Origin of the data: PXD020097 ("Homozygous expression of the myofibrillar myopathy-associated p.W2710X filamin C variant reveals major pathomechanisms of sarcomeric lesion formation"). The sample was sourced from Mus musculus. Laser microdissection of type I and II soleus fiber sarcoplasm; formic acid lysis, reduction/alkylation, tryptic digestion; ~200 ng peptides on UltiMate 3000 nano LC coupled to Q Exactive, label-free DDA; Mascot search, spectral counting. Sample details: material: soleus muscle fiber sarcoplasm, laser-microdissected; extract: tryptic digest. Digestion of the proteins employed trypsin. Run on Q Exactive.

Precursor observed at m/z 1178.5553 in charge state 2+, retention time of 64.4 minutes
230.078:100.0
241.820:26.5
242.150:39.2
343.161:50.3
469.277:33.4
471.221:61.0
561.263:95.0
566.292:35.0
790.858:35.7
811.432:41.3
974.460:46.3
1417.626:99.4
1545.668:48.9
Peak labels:
561.263 y_4+
974.460 y_8+
1417.626 y_12+
1545.668 y_13+ +Q
230.078 b_2+ +ND
343.161 b_3+ +L
471.221 b_4+ +Q
811.432 b_7+ +LQV
566.292 b_5-H2O+
242.150 internal LQ
469.277 internal QLQV
Candidates, best first:
#1 NDLQLQVQAEQDNLADAE[Carbamidomethyl]ER, very weak
#2 NDLQLQVQAEQDNLADAEE[Carbamidomethyl]R, very weak
Positional isomers that this scan does not fully resolve.